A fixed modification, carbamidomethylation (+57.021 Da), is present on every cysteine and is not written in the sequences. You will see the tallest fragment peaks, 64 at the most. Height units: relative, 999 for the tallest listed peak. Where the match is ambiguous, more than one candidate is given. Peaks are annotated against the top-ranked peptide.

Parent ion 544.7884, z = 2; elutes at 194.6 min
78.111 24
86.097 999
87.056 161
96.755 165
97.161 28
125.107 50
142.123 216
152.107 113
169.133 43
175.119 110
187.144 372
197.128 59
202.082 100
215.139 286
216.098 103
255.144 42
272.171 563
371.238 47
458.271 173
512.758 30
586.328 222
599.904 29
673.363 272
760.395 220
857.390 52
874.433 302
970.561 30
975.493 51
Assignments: 175.119 is y1, 272.171 is y2, 371.238 is y3, 458.271 is y4, 586.328 is y5, 673.363 is y6, 760.395 is y7, 874.433 is y8, 975.493 is y9, 215.139 is b2, 255.144 is y2-NH3, 197.128 is b2-H2O, 187.144 is a2, 202.082 is internal-NS, 216.098 is internal-TN, 86.097 is imm L/I, 87.056 is imm N
Candidate: LTNSSQSVPR [secure]
PTMs: none
Theoretical neutral mass: 1087.5622 Da
Matched intensity: 84%
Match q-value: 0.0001
Residues whose order the peaks leave open: none

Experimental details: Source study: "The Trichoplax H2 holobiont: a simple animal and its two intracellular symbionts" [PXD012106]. Derived from Trichoplax sp. H2. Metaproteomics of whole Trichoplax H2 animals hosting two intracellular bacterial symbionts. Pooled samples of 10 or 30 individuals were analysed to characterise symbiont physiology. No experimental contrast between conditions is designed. Experimental condition: material: whole animals. Digest: trypsin. Mass spectrometer Q Exactive, fragmentation HCD.